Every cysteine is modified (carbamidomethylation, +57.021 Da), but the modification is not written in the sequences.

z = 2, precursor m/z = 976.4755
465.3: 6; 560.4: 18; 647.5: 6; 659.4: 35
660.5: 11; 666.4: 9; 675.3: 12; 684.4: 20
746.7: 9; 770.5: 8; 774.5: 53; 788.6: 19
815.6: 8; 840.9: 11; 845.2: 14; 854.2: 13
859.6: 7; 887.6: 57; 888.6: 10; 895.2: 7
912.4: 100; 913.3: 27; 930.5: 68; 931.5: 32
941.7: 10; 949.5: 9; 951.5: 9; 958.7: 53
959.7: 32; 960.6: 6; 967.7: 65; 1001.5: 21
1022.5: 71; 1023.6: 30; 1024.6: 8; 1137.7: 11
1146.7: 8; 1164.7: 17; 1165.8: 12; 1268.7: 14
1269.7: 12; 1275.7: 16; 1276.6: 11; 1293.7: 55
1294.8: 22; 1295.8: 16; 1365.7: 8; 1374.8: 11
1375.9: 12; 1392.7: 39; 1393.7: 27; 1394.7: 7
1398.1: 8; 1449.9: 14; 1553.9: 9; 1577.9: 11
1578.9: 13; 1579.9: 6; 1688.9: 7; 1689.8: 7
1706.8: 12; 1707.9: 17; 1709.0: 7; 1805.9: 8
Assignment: ELRGVEMDAYEVGQEVK
Chance of being right: 99%
Could also be: none found
Formula: C83H134N22O30S
Calculated monoisotopic mass: 1950.9357 Da
Mass error: +0.4 ppm
Share of listed intensity explained: 65%
Bonds covered: 12 of 16
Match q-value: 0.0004
Protein match: Large ribosomal subunit protein uL3 (rplC, P42920)
Protein's organism: Bacillus subtilis
Measured neutral mass: 1950.936 Da
Stretches of unproven order: L2-R3, G4-E6, V16-K17
Fragment matches: {"560.4": "y(5)", "647.5": "b(11)^2+", "659.4": "y(6)", "660.5": "y(6) iso1", "666.4": "b(6)-18", "684.4": "b(6)", "770.5": "y(7)-18", "788.6": "y(7)", "815.6": "b(7)", "854.2": "b(15)^2+", "912.4": "y(16)^2+", "930.5": "b(8)", "931.5": "b(8) iso1", "951.5": "y(8)", "967.7": "prec-18^2+", "1001.5": "b(9)", "1022.5": "y(9)", "1023.6": "y(9) iso1", "1137.7": "y(10)", "1164.7": "b(10)", "1165.8": "b(10) iso1", "1268.7": "y(11)", "1269.7": "y(11) iso1", "1275.7": "b(11)-18", "1293.7": "b(11)", "1294.8": "b(11) iso1", "1374.8": "b(12)-18", "1392.7": "b(12)", "1393.7": "b(12) iso1", "1449.9": "b(13)", "1553.9": "y(14)", "1577.9": "b(14)", "1578.9": "b(14) iso1", "1688.9": "b(15)-18", "1706.8": "b(15)"}

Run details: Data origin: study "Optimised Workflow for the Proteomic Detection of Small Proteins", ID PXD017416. Species of origin: Bacillus subtilis subsp. subtilis str. 168. The peptides come from proteins digested with trypsin. Acquired with CID fragmentation. Fragment m/z values are accurate only to about 0.5.